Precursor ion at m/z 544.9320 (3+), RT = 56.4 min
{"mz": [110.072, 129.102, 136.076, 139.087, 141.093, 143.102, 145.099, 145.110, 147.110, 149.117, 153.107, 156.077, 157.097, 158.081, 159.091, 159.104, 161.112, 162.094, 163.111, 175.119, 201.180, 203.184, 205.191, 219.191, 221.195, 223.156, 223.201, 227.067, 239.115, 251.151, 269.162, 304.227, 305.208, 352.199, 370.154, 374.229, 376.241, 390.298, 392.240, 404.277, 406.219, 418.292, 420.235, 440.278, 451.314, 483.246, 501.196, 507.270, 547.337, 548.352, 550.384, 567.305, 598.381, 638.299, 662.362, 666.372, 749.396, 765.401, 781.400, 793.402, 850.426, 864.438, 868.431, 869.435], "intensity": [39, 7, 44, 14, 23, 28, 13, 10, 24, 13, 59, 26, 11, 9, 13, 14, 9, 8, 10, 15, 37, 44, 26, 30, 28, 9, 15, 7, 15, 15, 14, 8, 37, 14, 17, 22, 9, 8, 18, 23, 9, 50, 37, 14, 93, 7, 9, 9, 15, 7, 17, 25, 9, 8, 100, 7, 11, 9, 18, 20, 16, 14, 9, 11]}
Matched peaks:
110.072	imm H
156.077	y1
251.151	y2-H2O
269.162	y2
352.199	int. THL
370.154	int. MTH
390.298	a1
406.219	y3
418.292	b1
501.196	int. MMTH
507.270	y4
547.337	b2
638.299	y5
662.362	b3
793.402	b4
864.438	b5
Call: (+304.21)-IEDMAMMTHLH
Confidence: confident
Modifications: an iTRAQ 8-plex tag on the N-terminus | Theoretical neutral mass: 1631.7777 Da | Explained intensity: 28% | Backbone bonds with an ion: 10 of 10 | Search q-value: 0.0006 | Precursor neutral mass: 1631.774 Da | Specificity: one end was not made by the enzyme

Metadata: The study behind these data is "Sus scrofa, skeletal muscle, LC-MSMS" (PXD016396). Sample source (organism): Sus scrofa domesticus. Sample conditions: run type: fraction series; strain: Duroc x Landrace x Large White crossbred; material: longissimus dorsi skeletal muscle; multiplexed diets: control (1.31% lysine), lysine deficiency (0.83% lysine), lysine rescue, pooled reference; fraction: 14. Peptides were generated by digestion with trypsin. Run on Orbitrap Fusion, fragmented with HCD.